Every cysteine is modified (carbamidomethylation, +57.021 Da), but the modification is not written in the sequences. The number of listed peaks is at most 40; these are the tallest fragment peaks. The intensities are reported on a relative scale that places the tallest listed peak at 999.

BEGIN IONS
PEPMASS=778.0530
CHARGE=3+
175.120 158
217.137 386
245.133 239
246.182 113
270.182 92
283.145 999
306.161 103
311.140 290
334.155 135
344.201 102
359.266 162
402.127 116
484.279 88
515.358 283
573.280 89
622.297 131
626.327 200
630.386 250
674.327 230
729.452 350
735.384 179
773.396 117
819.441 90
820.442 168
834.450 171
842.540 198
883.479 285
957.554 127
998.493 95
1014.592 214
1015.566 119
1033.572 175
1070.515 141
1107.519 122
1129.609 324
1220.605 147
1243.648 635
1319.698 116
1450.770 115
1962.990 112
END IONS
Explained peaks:
175.120: y1
622.297: y5
735.384: y6
834.450: y7
1319.698: y12
Likeliest peptide: EAATAGGPAEGTPSTSLVLDQFGR
Conf.: uncertain, 60%

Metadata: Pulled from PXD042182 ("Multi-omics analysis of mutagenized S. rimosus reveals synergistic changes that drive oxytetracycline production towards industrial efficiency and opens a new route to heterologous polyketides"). The sample under study is from Streptomyces rimosus subsp. rimosus. Proteins were cut into peptides with trypsin. Mass spectrometer used: Q Exactive HF. Note that fragments of known charge are reported as if singly charged.